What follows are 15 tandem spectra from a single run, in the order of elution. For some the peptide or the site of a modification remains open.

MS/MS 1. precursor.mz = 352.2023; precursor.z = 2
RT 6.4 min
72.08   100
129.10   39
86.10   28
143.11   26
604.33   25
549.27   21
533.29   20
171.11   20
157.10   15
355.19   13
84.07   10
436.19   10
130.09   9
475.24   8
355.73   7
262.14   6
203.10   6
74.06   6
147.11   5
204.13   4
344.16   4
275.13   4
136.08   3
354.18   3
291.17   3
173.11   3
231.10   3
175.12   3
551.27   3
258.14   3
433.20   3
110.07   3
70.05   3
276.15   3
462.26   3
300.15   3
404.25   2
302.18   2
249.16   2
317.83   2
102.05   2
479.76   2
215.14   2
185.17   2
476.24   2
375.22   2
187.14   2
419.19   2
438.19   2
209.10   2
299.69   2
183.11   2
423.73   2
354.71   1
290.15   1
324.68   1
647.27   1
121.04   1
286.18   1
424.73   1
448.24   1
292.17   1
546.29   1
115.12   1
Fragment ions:
mz,ion
147.11,y1+ +K
204.13,y2+ +G
291.17,y3+ +S
404.25,y4+ +L
533.29,y5+ +E
604.33,y6+ +A
171.11,b2+ +VA
300.15,b3+ +E
129.10,y1-H2O+
258.14,y5-H2O++
72.08,imm(V)
86.10,imm(L/I)
102.05,imm(E)
Call: VAELSGK
ID confidence: 45%
Not ruled out: VAASIDK (prob. 45%)
More than one peptide fits the precursor and some of the fragments.

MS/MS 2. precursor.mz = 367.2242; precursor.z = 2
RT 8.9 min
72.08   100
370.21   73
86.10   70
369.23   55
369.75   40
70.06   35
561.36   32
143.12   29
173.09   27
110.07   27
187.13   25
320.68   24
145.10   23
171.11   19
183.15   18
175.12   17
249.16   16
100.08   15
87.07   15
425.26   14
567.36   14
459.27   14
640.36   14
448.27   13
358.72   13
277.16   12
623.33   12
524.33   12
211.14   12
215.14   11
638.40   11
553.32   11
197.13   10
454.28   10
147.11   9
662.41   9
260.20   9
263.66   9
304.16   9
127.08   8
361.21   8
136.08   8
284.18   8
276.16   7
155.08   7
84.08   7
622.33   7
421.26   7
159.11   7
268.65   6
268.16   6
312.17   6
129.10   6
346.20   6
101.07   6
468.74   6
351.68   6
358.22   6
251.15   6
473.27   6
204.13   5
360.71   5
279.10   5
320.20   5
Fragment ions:
mz,ion
147.11,y1+ +K
260.20,y2+ +L
448.27,y4+ +ST
561.36,y5+ +L
662.41,y6+ +T
173.09,b2+ +AT
129.10,y1-H2O+
155.08,b2-H2O+
268.16,b3-H2O+
145.10,a2+
358.22,p-H2O++
358.72,p-NH3++
84.08,imm(K-NH3)
86.10,imm(L/I)
Call: ATLSTLK
ID confidence: 75%
Not ruled out: none close

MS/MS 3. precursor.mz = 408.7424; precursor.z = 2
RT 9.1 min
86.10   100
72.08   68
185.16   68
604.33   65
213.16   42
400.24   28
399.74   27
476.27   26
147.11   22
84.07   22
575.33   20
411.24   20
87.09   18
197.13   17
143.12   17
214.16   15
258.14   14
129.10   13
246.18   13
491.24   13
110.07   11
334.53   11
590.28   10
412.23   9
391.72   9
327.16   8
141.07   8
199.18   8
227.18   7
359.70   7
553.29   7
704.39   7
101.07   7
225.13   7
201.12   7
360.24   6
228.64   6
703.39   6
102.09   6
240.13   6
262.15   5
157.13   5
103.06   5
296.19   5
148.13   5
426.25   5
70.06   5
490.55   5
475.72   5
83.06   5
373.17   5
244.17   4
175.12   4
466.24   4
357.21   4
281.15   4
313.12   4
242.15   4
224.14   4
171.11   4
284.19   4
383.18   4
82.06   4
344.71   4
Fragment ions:
mz,ion
147.11,y1+ +K
491.24,y4+ +TNE
604.33,y5+ +L
703.39,y6+ +V
213.16,b2+ +LV
129.10,y1-H2O+
258.14,y2-H2O+
373.17,y3-NH3+
185.16,a2+
399.74,p-H2O++
72.08,imm(V)
86.10,imm(L/I)
400.24,p-H2O++ 13C
Call: LVLTNEK
ID confidence: 50%
Not ruled out: none close

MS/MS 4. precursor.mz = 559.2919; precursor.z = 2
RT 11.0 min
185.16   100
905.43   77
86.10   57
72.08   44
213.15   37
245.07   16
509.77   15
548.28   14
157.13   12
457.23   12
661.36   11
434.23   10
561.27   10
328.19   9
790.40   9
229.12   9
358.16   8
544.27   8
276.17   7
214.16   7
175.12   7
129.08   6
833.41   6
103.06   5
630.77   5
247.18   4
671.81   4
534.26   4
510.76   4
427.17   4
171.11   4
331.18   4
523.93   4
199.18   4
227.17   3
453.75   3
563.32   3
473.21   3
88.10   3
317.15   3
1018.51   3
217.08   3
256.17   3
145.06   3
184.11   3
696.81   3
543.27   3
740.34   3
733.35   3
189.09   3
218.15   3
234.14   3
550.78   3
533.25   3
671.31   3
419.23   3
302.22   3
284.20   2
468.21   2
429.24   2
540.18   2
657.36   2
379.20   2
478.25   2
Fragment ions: none made
Call: unknown

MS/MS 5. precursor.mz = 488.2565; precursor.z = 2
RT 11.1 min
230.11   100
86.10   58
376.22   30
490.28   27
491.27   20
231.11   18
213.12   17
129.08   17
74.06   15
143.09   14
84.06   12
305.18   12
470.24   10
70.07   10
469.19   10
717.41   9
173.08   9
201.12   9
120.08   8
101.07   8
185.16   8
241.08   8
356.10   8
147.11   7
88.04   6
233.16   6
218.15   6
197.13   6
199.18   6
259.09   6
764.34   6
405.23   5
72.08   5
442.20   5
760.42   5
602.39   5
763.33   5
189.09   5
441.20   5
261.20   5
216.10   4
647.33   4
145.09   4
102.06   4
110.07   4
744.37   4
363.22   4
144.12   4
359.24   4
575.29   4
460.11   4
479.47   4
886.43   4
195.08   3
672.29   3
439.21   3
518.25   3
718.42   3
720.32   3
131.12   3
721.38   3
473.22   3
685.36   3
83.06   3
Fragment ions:
mz,ion
147.11,y1+ +K
218.15,y2+ +A
305.18,y3+ +S
376.22,y4+ +A
602.39,y6+ +LI
717.41,y7+ +D
259.09,b2+ +EE
201.12,y2-NH3+
241.08,b2-H2O+
356.10,b3-H2O+
469.19,b4-H2O+
102.06,a1+
230.11,int(ASA)
86.10,imm(L/I)
88.04,imm(D)
Call: EEDLIASAK
ID confidence: 85%
Not ruled out: none close

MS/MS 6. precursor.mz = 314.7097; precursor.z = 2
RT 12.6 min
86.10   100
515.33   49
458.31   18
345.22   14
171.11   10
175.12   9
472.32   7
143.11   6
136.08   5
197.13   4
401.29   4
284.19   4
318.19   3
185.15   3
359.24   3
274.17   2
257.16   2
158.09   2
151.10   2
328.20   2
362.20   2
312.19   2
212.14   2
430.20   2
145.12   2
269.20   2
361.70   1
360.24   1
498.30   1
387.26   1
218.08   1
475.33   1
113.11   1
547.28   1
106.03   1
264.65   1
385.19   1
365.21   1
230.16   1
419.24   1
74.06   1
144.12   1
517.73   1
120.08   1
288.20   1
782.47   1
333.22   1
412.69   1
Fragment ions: none made
Call: unassigned

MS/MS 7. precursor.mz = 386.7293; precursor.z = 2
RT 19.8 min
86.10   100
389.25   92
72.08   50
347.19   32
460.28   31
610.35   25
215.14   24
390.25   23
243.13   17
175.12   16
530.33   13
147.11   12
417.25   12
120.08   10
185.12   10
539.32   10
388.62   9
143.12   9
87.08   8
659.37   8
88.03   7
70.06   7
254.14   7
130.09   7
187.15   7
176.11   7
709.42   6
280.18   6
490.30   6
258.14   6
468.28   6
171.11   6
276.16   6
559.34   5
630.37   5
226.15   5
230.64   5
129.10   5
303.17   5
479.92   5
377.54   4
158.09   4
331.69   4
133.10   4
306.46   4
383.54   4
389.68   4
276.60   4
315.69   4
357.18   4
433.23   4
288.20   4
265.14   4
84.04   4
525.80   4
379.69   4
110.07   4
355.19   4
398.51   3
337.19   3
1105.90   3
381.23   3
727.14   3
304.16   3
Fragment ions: none made
Call: unidentified

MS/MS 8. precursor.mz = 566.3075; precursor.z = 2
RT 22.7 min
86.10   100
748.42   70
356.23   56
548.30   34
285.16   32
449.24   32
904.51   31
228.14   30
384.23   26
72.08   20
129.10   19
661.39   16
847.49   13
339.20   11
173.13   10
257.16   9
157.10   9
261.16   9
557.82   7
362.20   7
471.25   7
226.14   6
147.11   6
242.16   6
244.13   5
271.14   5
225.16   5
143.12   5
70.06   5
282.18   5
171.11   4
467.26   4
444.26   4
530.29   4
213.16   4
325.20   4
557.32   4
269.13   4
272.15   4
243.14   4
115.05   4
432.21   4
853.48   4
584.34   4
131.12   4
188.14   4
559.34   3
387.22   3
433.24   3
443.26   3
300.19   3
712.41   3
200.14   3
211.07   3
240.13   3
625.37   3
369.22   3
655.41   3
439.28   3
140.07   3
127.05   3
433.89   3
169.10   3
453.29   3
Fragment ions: none made
Call: unidentified

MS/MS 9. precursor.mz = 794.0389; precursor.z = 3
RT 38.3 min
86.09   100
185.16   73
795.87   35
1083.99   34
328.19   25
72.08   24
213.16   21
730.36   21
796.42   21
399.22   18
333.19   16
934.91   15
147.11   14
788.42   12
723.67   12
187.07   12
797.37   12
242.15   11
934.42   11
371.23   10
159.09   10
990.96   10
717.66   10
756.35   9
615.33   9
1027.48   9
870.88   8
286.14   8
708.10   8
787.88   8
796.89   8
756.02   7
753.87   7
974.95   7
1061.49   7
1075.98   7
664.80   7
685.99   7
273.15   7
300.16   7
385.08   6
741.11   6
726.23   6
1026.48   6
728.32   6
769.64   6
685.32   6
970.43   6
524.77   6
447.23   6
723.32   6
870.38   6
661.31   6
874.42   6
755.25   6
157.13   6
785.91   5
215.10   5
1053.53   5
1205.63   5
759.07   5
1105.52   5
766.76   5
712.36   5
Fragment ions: none made
Call: no peptide assigned
Several fragments fit a peptide of similar m/z: LVDALQFHEEHGEVC[Carbamidomethyl]PANWK, charge 3, m/z 793.71; its peaks: y1+ 147.11, b2+ 213.16, b3+ 328.19, y2+ 333.19, b4+ 399.22, y3+ 447.23, y5+ 615.33, y7+ 874.42, b9+ 1053.53

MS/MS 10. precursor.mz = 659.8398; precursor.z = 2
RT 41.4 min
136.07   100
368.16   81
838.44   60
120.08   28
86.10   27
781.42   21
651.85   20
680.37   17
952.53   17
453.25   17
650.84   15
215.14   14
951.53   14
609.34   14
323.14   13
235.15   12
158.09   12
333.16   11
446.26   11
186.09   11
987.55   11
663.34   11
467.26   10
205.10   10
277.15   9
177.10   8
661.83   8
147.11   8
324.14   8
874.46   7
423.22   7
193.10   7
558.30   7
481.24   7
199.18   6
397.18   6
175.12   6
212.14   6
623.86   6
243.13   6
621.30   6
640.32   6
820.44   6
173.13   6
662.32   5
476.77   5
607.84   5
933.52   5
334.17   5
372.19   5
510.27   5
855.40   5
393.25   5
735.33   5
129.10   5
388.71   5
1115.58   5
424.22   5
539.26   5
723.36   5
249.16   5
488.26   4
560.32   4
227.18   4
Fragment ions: none made
Call: no peptide assigned

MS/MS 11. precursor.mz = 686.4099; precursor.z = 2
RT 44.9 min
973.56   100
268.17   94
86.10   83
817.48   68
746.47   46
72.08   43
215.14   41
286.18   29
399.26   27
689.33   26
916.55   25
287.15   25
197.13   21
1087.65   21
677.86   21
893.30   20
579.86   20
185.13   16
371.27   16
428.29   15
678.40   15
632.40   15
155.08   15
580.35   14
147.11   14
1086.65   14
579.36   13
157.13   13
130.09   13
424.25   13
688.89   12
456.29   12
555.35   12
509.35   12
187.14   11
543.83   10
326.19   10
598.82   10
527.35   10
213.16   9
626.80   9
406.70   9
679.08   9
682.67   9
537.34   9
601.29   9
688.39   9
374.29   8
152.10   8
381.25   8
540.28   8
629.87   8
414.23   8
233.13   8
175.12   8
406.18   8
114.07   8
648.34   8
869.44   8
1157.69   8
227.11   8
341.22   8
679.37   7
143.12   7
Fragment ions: none made
Call: no confident match

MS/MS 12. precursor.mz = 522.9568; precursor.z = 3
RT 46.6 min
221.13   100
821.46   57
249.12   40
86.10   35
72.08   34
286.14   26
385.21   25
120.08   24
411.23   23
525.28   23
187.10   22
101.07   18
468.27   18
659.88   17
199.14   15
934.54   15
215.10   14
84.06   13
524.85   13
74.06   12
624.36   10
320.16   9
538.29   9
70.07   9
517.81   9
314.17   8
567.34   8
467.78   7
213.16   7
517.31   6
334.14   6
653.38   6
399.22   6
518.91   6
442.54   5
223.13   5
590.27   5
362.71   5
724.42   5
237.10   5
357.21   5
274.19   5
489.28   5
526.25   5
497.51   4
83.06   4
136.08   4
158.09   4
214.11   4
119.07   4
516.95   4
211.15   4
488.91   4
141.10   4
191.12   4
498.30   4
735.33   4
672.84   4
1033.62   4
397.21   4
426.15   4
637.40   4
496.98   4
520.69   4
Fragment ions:
mz,ion
274.19,y2+ +VR
653.38,y5+ +EHI
724.42,y6+ +A
362.71,y6++
821.46,y7+ +P
411.23,y7++
934.54,y8+ +L
467.78,y8++
1033.62,y9+ +V
517.31,y9++
624.36,y11++ +DV
659.88,y12++ +A
489.28,y13+++ +F
249.12,b2+ +TF
320.16,b3+ +A
158.09,y1-NH3+
74.06,a1+
221.13,a2+
516.95,p-H2O+++
199.14,int(VV)
211.15,int(LP)
213.16,int(VL)
215.10,int(DV)
286.14,int(ADV)
314.17,int(DVV)
334.14,int(FAD)
385.21,int(ADVV)
70.07,imm(P)
72.08,imm(V)
86.10,imm(L/I)
120.08,imm(F)
Call: TFADVVLPAEHIVR
ID confidence: 99%
Not ruled out: none close

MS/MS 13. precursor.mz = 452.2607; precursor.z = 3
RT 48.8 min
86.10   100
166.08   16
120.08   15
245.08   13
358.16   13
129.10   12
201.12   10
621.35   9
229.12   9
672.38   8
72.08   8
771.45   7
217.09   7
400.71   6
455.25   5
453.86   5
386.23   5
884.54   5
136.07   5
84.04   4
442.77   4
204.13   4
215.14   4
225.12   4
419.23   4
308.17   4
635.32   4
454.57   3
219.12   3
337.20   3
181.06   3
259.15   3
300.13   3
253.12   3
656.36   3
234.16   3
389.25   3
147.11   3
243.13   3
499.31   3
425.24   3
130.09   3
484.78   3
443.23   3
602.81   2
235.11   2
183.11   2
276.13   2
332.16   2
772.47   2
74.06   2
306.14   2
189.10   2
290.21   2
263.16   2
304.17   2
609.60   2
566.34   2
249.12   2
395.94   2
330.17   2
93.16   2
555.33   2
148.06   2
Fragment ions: none made
Call: unidentified

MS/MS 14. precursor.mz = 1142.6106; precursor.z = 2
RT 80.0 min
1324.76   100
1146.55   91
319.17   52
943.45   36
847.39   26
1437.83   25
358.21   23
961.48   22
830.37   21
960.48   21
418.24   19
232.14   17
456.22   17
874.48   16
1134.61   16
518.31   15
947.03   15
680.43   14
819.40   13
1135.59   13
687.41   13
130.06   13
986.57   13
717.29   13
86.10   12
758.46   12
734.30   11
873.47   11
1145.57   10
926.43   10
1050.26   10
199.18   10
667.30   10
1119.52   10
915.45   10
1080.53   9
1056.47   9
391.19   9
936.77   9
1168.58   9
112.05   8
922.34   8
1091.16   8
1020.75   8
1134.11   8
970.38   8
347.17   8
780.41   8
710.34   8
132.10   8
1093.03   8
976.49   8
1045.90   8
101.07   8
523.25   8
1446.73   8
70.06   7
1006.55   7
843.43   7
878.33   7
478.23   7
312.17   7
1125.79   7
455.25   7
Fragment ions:
mz,ion
232.14,y2+ +GR
319.17,y3+ +S
418.24,y4+ +V
687.41,y7+ +GLV
758.46,y8+ +A
873.47,y9+ +D
986.57,y10+ +I
1324.76,y13+ +PQL
1437.83,y14+ +L
947.03,y18++
734.30,b6+
847.39,b7+ +L
960.48,b8+ +L
717.29,b6-NH3+
830.37,b7-NH3+
943.45,b8-NH3+
1168.58,b10-NH3+
819.40,a7+
1134.11,p-NH3++
456.22,int(NNNL)
70.06,imm(P)
86.10,imm(L/I)
101.07,imm(Q)
961.48,b8+ 13C
1134.61,p-NH3++ 13C
Call: YEVNNNLLPQLIDAGLVVSGR
ID confidence: 95%
Not ruled out: none close

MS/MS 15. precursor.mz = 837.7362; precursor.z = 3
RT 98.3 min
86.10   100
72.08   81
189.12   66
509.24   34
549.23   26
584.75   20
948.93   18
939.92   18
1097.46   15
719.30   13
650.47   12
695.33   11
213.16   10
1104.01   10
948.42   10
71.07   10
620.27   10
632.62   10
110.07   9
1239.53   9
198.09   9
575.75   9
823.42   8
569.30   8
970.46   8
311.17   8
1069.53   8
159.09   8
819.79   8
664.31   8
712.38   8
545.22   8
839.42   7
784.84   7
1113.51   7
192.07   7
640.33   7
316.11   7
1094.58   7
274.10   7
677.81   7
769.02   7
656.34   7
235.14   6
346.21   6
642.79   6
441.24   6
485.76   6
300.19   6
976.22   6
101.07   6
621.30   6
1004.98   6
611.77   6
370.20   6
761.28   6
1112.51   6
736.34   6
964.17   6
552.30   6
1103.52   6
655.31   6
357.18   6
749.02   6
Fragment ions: none made
Call: none found

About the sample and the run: Source organism: Pseudomonas taiwanensis. The study tests whether the three respiratory-chain NADH dehydrogenases of the obligate aerobe Pseudomonas taiwanensis are essential, and how knocking out their genes affects physiology and metabolism. Proteomes of wild type and knockout strains were sampled at early, mid and late exponential growth. Sample conditions: strain: VLB120; material: cells. Digested with trypsin. The experiment used 6550 iFunnel Q-TOF LC/MS as its mass spectrometer.